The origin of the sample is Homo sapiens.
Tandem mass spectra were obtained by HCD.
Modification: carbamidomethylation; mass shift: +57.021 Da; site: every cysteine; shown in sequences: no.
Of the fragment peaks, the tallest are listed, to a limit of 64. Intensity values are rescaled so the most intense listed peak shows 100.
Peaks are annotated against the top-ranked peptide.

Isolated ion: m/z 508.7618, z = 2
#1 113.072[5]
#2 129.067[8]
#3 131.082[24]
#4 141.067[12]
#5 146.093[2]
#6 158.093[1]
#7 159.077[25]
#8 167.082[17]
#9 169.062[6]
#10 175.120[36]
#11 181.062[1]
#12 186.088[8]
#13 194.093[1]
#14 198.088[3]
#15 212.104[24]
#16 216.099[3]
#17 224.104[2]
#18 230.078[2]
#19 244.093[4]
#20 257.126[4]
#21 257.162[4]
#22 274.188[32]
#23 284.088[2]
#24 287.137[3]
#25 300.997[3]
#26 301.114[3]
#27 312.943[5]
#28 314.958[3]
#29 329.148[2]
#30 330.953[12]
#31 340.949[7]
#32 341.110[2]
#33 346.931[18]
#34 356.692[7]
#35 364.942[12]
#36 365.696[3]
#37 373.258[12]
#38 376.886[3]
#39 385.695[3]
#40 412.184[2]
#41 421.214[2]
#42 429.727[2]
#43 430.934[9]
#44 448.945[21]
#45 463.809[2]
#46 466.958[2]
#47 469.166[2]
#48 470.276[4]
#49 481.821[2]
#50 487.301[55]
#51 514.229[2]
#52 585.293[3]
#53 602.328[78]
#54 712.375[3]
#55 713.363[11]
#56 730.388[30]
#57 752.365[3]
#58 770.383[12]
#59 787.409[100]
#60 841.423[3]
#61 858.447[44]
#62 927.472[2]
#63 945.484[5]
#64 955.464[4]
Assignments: {"y1 +R": 175.120, "y2 +V": 274.188, "y3 +V": 373.258, "y4 +N": 487.301, "y5 +D": 602.328, "y6 +Q": 730.388, "y6(2+)": 365.696, "y7 +G": 787.409, "y8 +A": 858.447, "y8(2+)": 429.727, "y9 +S": 945.484, "b2 +AS": 159.077, "b4 +AG": 287.137, "y1-NH3": 158.093, "y2-NH3": 257.162, "y4-NH3": 470.276, "y6-H2O": 712.375, "y6-NH3": 713.363, "y6-H2O(2+)": 356.692, "y7-NH3": 770.383, "y7-NH3(2+)": 385.695, "y8-NH3": 841.423, "y8-NH3(2+)": 421.214, "y9-H2O": 927.472, "b2-H2O": 141.067, "b3-H2O": 212.104, "a2": 131.082, "internal-AG": 129.067, "internal-GQ": 186.088, "internal-SAG-H2O": 198.088, "internal-SAG": 216.099, "internal-DN": 230.078, "internal-QD": 244.093, "internal-AGQ": 257.126, "internal-GQD": 301.114, "internal-DNV": 329.148}
Rank 1: ASAGQDNVVR (0.99)
Modifications: none | Molecular formula: C40H69N15O16 | Calculated monoisotopic mass: 1015.5047 Da | Error: +4.3 ppm | Intensity explained: 79% | Bond coverage: 9 of 9 | Protein: WD repeat-containing protein 44 (WDR44, Q5JSH3) | Position in protein: 527-536 | Protein's organism: Homo sapiens | Neutral mass: 1015.509 Da | Stretches of unproven order: none